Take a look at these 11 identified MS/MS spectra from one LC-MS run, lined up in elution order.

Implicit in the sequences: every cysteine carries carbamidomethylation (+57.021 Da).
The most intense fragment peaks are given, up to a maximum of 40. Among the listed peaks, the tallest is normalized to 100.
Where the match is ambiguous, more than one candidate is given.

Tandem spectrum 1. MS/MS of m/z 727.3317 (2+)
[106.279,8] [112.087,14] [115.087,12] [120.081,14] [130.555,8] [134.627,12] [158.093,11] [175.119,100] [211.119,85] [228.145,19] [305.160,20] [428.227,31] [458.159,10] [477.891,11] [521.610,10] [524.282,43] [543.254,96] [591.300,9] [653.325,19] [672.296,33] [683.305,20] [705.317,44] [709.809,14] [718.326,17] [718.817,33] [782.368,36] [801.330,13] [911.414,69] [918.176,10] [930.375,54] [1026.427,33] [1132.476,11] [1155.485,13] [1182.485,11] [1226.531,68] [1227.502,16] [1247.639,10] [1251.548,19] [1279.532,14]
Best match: ARAEDEEETTFR (0.99)
Precursor mass error: +0.5 ppm
Stretches of unproven order: A1-R2
Fragment assignments:
[106.279,8] [none] [112.087,14] [immonium R-NH3] [115.087,12] [none] [120.081,14] [immonium F] [130.555,8] [none] [134.627,12] [none] [158.093,11] [y1-NH3] [175.119,100] [y1] [211.119,85] [b2-NH3] [228.145,19] [b2] [305.160,20] [y2-NH3] [428.227,31] [b4] [458.159,10] [none] [477.891,11] [none] [521.610,10] [none] [524.282,43] [y4] [543.254,96] [b5] [591.300,9] [none] [653.325,19] [y5] [672.296,33] [b6] [683.305,20] [y11-NH3^2] [705.317,44] [none] [709.809,14] [none] [718.326,17] [precursor-H2O^2] [718.817,33] [precursor-NH3^2] [782.368,36] [y6] [801.330,13] [b7] [911.414,69] [y7] [918.176,10] [none] [930.375,54] [b8] [1026.427,33] [y8] [1132.476,11] [b10] [1155.485,13] [y9] [1182.485,11] [none] [1226.531,68] [y10] [1227.502,16] [none] [1247.639,10] [none] [1251.548,19] [a11] [1279.532,14] [b11]

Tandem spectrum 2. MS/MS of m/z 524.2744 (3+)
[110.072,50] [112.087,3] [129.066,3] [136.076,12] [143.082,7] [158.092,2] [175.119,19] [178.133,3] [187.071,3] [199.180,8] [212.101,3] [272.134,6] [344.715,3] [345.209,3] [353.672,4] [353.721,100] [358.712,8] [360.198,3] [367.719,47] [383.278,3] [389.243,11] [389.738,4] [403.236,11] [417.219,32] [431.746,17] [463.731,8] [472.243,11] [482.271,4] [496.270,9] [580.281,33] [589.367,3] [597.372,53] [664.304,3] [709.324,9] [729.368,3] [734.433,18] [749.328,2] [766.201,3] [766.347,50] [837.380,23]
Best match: IIRVDHAGEYGANR (0.99)
Precursor mass error: +0.1 ppm
Stretches of unproven order: I2-R3, V4-D5, A12-N13
Fragment assignments:
[110.072,50] [immonium H] [112.087,3] [immonium R-NH3] [129.066,3] [internal-AG] [136.076,12] [immonium Y] [143.082,7] [none] [158.092,2] [y1-NH3] [175.119,19] [y1] [178.133,3] [none] [187.071,3] [internal-GE] [199.180,8] [a2] [212.101,3] [none] [272.134,6] [y2-NH3] [344.715,3] [none] [345.209,3] [none] [353.672,4] [none] [353.721,100] [none] [358.712,8] [b6-H2O^2] [360.198,3] [y3] [367.719,47] [b6^2] [383.278,3] [b3] [389.243,11] [none] [389.738,4] [none] [403.236,11] [b7^2] [417.219,32] [y4] [431.746,17] [b8^2] [463.731,8] [none] [472.243,11] [none] [482.271,4] [none] [496.270,9] [b9^2] [580.281,33] [y5] [589.367,3] [none] [597.372,53] [b5] [664.304,3] [y12-NH3^2] [709.324,9] [y6] [729.368,3] [y13^2] [734.433,18] [b6] [749.328,2] [y7-NH3] [766.201,3] [none] [766.347,50] [y7] [837.380,23] [y8]

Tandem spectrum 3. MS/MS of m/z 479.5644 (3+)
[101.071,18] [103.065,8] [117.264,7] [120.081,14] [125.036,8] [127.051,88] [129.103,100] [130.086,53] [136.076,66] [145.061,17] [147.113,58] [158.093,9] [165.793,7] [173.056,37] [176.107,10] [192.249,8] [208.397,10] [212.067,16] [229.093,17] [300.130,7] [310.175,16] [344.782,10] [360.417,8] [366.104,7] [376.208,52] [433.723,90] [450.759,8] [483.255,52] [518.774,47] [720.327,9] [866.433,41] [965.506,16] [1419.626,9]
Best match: GDNNAVDDRGLYK (0.99)
Precursor mass error: +1.5 ppm
Stretches of unproven order: G1-D2, D8-L11
Fragment assignments:
[101.071,18] [none] [103.065,8] [none] [117.264,7] [none] [120.081,14] [none] [125.036,8] [none] [127.051,88] [none] [129.103,100] [y1-H2O] [130.086,53] [y1-NH3] [136.076,66] [immonium Y] [145.061,17] [a2] [147.113,58] [y1] [158.093,9] [none] [165.793,7] [none] [173.056,37] [b2] [176.107,10] [none] [192.249,8] [none] [208.397,10] [none] [212.067,16] [none] [229.093,17] [internal-NN] [300.130,7] [internal-NNA] [310.175,16] [y2] [344.782,10] [none] [360.417,8] [none] [366.104,7] [none] [376.208,52] [y6^2] [433.723,90] [y7^2] [450.759,8] [none] [483.255,52] [y8^2] [518.774,47] [y9^2] [720.327,9] [none] [866.433,41] [y7] [965.506,16] [y8] [1419.626,9] [none]

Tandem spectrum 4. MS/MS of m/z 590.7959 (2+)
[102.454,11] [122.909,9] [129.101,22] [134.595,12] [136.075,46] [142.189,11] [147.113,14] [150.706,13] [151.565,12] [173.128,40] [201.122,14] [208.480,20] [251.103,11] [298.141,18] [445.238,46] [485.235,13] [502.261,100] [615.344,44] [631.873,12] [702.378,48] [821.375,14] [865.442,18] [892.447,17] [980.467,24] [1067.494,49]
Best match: LSDYSIGPNSK (0.99)
Precursor mass error: +0.1 ppm
Stretches of unproven order: P8-S10
Fragment assignments:
[102.454,11] [none] [122.909,9] [none] [129.101,22] [y1-H2O] [134.595,12] [none] [136.075,46] [immonium Y] [142.189,11] [none] [147.113,14] [y1] [150.706,13] [none] [151.565,12] [none] [173.128,40] [a2] [201.122,14] [b2] [208.480,20] [none] [251.103,11] [internal-YS] [298.141,18] [b3-H2O] [445.238,46] [y4] [485.235,13] [y5-NH3] [502.261,100] [y5] [615.344,44] [y6] [631.873,12] [none] [702.378,48] [y7] [821.375,14] [none] [865.442,18] [y8] [892.447,17] [none] [980.467,24] [y9] [1067.494,49] [y10]

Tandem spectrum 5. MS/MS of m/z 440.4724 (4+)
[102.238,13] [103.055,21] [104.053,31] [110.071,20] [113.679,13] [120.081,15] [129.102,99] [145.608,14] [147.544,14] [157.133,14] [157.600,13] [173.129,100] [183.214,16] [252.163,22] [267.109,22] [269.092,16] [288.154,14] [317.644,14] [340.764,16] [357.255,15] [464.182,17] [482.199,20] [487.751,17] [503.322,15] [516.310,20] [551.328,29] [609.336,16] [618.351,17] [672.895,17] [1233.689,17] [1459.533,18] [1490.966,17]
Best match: HESQMDSVVKDLKDK (0.90)
Precursor mass error: -0.7 ppm
Stretches of unproven order: H1-E2, S3-Q4, M5-D6, S7-K10, L12-K15
Fragment assignments:
[102.238,13] [none] [103.055,21] [none] [104.053,31] [immonium M] [110.071,20] [immonium H] [113.679,13] [none] [120.081,15] [none] [129.102,99] [y1-H2O] [145.608,14] [none] [147.544,14] [none] [157.133,14] [none] [157.600,13] [none] [173.129,100] [none] [183.214,16] [none] [252.163,22] [y4^2] [267.109,22] [b2] [269.092,16] [none] [288.154,14] [none] [317.644,14] [none] [340.764,16] [none] [357.255,15] [none] [464.182,17] [b4-H2O] [482.199,20] [b4] [487.751,17] [none] [503.322,15] [y4] [516.310,20] [y9^2] [551.328,29] [none] [609.336,16] [none] [618.351,17] [y5] [672.895,17] [none] [1233.689,17] [none] [1459.533,18] [none] [1490.966,17] [none]

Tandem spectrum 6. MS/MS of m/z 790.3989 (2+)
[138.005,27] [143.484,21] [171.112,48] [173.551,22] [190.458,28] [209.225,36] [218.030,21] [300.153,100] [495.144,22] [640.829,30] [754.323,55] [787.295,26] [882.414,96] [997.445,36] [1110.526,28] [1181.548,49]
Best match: VAEVALDKGCSQFR (0.90)
Precursor mass error: +0.5 ppm
Stretches of unproven order: V1-A2, V4-A5, G9-R14
Fragment assignments:
[138.005,27] [none] [143.484,21] [none] [171.112,48] [b2] [173.551,22] [none] [190.458,28] [none] [209.225,36] [none] [218.030,21] [none] [300.153,100] [b3] [495.144,22] [none] [640.829,30] [none] [754.323,55] [y6] [787.295,26] [none] [882.414,96] [y7] [997.445,36] [y8] [1110.526,28] [y9] [1181.548,49] [none]

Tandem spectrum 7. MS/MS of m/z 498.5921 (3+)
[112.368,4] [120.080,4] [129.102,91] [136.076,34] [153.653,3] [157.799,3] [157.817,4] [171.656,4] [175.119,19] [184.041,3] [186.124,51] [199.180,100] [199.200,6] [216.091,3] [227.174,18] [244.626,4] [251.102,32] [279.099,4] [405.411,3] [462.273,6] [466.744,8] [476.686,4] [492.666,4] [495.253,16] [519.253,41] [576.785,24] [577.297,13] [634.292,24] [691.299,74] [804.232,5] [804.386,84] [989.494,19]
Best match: LIDYGKLGDTNER (0.99)
Precursor mass error: +1.5 ppm
Stretches of unproven order: G8-D9, T10-E12
Fragment assignments:
[112.368,4] [none] [120.080,4] [none] [129.102,91] [none] [136.076,34] [immonium Y] [153.653,3] [none] [157.799,3] [none] [157.817,4] [none] [171.656,4] [none] [175.119,19] [y1] [184.041,3] [none] [186.124,51] [internal-GK] [199.180,100] [a2] [199.200,6] [none] [216.091,3] [none] [227.174,18] [b2] [244.626,4] [none] [251.102,32] [internal-DY-CO] [279.099,4] [internal-DY] [405.411,3] [none] [462.273,6] [internal-YGKL] [466.744,8] [y8^2] [476.686,4] [none] [492.666,4] [none] [495.253,16] [y9^2] [519.253,41] [y4] [576.785,24] [y10^2] [577.297,13] [none] [634.292,24] [y11^2] [691.299,74] [y6] [804.232,5] [none] [804.386,84] [y7] [989.494,19] [y9]

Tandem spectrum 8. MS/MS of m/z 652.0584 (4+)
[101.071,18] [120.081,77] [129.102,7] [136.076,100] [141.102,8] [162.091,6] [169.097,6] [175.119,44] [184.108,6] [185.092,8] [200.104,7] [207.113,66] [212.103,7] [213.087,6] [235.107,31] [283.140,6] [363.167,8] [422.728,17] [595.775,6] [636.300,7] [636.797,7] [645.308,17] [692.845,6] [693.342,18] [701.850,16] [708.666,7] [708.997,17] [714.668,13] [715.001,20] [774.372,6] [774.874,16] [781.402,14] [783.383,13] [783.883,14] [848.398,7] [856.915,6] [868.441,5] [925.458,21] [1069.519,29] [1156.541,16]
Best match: YAQTPANM(ox)FYIVACDNRDQRR (0.99)
Precursor mass error: +3.2 ppm
Stretches of unproven order: Y1-A2, P5-M8, A13-D15, N16-R20
Fragment assignments:
[101.071,18] [immonium Q] [120.081,77] [immonium F] [129.102,7] [none] [136.076,100] [immonium Y] [141.102,8] [internal-PA-CO] [162.091,6] [none] [169.097,6] [internal-PA] [175.119,44] [y1] [184.108,6] [none] [185.092,8] [none] [200.104,7] [internal-AQ] [207.113,66] [a2] [212.103,7] [none] [213.087,6] [none] [235.107,31] [b2] [283.140,6] [internal-PAN] [363.167,8] [b3] [422.728,17] [y6^2] [595.775,6] [y9^2] [636.300,7] [y10-H2O^2] [636.797,7] [y10-NH3^2] [645.308,17] [y10^2] [692.845,6] [y11-H2O^2] [693.342,18] [y11-NH3^2] [701.850,16] [y11^2] [708.666,7] [none] [708.997,17] [none] [714.668,13] [y17^3] [715.001,20] [y17^3 13C] [774.372,6] [y12-H2O^2] [774.874,16] [y12-NH3^2] [781.402,14] [none] [783.383,13] [y12^2] [783.883,14] [y12^2 13C] [848.398,7] [y13-NH3^2] [856.915,6] [y13^2] [868.441,5] [none] [925.458,21] [none] [1069.519,29] [none] [1156.541,16] [none]

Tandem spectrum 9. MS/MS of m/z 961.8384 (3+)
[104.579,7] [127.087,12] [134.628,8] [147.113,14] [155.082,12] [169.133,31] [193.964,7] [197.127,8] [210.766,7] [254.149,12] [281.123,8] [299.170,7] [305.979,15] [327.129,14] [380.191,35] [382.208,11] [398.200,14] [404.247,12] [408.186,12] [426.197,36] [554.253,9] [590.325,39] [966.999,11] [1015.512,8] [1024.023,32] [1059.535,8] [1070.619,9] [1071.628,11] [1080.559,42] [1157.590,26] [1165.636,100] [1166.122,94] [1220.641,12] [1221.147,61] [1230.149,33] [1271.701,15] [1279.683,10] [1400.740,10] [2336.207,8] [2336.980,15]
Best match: GDGPVQGIINFEQKESNGPVKVWGSIK (0.90)
Precursor mass error: +0.2 ppm
Stretches of unproven order: G1-P4, G7-I8, F11-K14, S16-N17, G18-V22, G24-I26
Fragment assignments:
[104.579,7] [none] [127.087,12] [internal-GP-CO] [134.628,8] [none] [147.113,14] [y1] [155.082,12] [internal-GP] [169.133,31] [internal-PV-CO] [193.964,7] [none] [197.127,8] [internal-PV] [210.766,7] [none] [254.149,12] [internal-GPV] [281.123,8] [none] [299.170,7] [internal-QGI] [305.979,15] [none] [327.129,14] [b4] [380.191,35] [none] [382.208,11] [internal-GPVQ] [398.200,14] [a5] [404.247,12] [y4] [408.186,12] [b5-H2O] [426.197,36] [b5] [554.253,9] [b6] [590.325,39] [y5] [966.999,11] [y17^2] [1015.512,8] [y18-NH3^2] [1024.023,32] [y18^2] [1059.535,8] [none] [1070.619,9] [y10] [1071.628,11] [y10 13C] [1080.559,42] [y19^2] [1157.590,26] [none] [1165.636,100] [y21^2] [1166.122,94] [none] [1220.641,12] [y22-H2O^2] [1221.147,61] [y22-NH3^2] [1230.149,33] [none] [1271.701,15] [y12] [1279.683,10] [none] [1400.740,10] [y13] [2336.207,8] [none] [2336.980,15] [none]

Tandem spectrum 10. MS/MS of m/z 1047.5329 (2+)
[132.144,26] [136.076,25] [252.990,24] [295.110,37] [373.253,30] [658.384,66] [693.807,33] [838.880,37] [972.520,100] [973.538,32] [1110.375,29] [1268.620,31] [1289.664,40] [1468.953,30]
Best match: YMASGPVVAM(ox)VWQGLDVVR (0.90)
Precursor mass error: +3.6 ppm
Stretches of unproven order: Y1-M2, A3-V8, A9-V11, W12-Q13, G14-D16, V17-R19
Fragment assignments:
[132.144,26] [none] [136.076,25] [immonium Y] [252.990,24] [none] [295.110,37] [b2] [373.253,30] [y3] [658.384,66] [y6] [693.807,33] [none] [838.880,37] [none] [972.520,100] [y8] [973.538,32] [none] [1110.375,29] [none] [1268.620,31] [none] [1289.664,40] [y11] [1468.953,30] [none]

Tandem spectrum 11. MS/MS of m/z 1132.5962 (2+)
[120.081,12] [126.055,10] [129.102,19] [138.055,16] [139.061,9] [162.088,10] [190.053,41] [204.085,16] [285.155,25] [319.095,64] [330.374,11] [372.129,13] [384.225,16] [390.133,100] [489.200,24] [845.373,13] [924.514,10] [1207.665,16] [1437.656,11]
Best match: (ac)-M(ox)EAVLNELVSVEDLLKFEK (0.90)
Precursor mass error: +5.3 ppm
Stretches of unproven order: L5-E7, L8-V9, S10-K19
Fragment assignments:
[120.081,12] [immonium F] [126.055,10] [none] [129.102,19] [y1-H2O] [138.055,16] [none] [139.061,9] [none] [162.088,10] [none] [190.053,41] [b1] [204.085,16] [none] [285.155,25] [none] [319.095,64] [b2] [330.374,11] [none] [372.129,13] [b3-H2O] [384.225,16] [none] [390.133,100] [b3] [489.200,24] [b4] [845.373,13] [b7] [924.514,10] [none] [1207.665,16] [y10] [1437.656,11] [none]

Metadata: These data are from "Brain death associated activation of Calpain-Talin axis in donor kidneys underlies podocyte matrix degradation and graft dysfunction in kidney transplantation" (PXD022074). The sample was taken from Homo sapiens. Experimental condition: run type: fraction series; material: kidney cortex biopsy, pooled; fraction: gel slice 21. Enzyme used for proteolysis: trypsin. The peptides were measured on Q Exactive HF.